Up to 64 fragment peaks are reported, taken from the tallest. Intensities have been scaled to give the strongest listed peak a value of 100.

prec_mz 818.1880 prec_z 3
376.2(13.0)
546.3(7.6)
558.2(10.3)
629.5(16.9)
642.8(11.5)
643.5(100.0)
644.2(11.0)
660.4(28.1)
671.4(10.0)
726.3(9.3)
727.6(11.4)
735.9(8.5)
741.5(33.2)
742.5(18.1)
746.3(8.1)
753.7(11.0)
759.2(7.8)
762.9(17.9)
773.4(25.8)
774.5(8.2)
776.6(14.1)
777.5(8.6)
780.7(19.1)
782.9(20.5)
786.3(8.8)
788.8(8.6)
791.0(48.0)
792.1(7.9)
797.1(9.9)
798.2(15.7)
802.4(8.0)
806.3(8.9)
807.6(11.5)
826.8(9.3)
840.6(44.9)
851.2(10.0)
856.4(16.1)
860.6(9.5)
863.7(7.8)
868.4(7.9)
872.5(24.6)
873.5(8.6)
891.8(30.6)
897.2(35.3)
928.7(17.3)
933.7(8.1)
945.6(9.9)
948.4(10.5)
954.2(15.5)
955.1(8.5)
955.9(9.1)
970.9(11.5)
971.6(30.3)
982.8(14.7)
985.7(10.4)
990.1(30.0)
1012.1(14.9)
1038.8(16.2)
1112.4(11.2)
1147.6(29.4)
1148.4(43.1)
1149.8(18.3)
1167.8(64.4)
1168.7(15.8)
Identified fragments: 376.2 [y1], 546.3 [y3], 643.5 [b7(2+) or a4], 660.4 [y4], 671.4 [b4], 741.5 [b9(2+)], 773.4 [y5], 774.5 [y5 M+1], 791.0 [b10(2+)], 840.6 [b11(2+)], 856.4 [y11(2+)], 872.5 [y6], 873.5 [y6 M+1], 891.8 [y12(2+)], 897.2 [b12(2+)], 928.7 [b6], 948.4 [y13(2+)], 954.2 [b13(2+)], 971.6 [y7], 982.8 [b14(2+)], 1012.1 [y14(2+)], 1167.8 [y9], 1168.7 [y9 M+1]
Plausible peptides: {"(+229.16)-SLQIAWK(+229.16)PVVVINGLK(+229.16)": "99%"}
Error: -5.2 ppm; Bonds covered: 13 of 15; From protein: Cytochrome P450 2D26 (Cyp2d26, P10634); Protein positions: 73-88; Organism: Rattus norvegicus; Measured neutral mass: 2451.542 Da; Cleavage: one end was not made by the enzyme

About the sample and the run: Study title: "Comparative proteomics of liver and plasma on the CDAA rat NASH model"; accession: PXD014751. Biological source: Rattus norvegicus. Conditions of this sample: strain: Han Wistar (RjHan:WI); time: 12 weeks on diet; diet: CDAA and CSAA animals mixed in one TMT plex. Protein digestion was performed with trypsin. MS instrument: Orbitrap Fusion Lumos | fragmentation: CID. Fragment m/z values are accurate only to about 0.5.